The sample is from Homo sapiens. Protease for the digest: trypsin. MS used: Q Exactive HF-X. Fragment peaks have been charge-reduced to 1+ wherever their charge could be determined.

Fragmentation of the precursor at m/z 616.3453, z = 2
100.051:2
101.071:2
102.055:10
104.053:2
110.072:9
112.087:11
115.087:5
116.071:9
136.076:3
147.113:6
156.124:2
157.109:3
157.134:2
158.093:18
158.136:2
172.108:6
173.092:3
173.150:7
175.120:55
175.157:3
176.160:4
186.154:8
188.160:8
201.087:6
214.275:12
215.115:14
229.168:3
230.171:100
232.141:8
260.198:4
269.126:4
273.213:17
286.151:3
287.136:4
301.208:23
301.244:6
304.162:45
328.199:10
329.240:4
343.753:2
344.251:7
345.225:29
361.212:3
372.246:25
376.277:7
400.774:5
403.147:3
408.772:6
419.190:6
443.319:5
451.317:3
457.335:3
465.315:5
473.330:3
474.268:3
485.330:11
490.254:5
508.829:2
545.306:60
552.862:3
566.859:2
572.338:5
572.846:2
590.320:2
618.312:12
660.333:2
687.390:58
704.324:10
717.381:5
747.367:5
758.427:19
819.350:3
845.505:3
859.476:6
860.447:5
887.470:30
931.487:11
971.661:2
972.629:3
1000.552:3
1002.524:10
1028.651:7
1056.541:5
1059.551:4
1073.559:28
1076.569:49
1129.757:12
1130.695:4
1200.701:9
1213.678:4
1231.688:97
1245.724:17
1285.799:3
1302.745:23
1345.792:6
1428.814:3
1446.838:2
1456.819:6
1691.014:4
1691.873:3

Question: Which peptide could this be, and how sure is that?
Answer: (tmt)-AALSDAELGR
Certainty: 0.99
Alternative assignments: none found

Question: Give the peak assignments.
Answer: [(175.120, "y1 +R"), (232.141, "y2 +G"), (345.225, "y3 +L"), (474.268, "y4 +E"), (545.306, "y5 +A"), (660.333, "y6 +D"), (747.367, "y7 +S"), (860.447, "y8 +L"), (931.487, "y9 +A"), (301.208, "b1 +(tmt)-A"), (372.246, "b2 +A"), (485.330, "b3 +L"), (687.390, "b5 +SD"), (758.427, "b6 +A"), (887.470, "b7 +E"), (1000.552, "b8 +L"), (157.109, "y1-H2O"), (158.093, "y1-NH3"), (215.115, "y2-NH3"), (328.199, "y3-NH3"), (273.213, "a1"), (344.251, "a2"), (457.335, "a3"), (859.476, "a7"), (1231.688, "prec"), (403.147, "internal SDAE"), (102.055, "imm(E)"), (112.087, "imm(R-NH3)"), (230.171, "tag ion")]

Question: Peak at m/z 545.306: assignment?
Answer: The ion y5 gives the peak at m/z 545.306; it corresponds to the last 5 residues (AELGR), charge 1+.

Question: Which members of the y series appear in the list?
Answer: y1, y2, y3, y4, y5, y6, y7, y8 and y9.

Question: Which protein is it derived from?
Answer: Proline-rich protein 36 (PRR36, Q9H6K5), residues 1295 to 1304.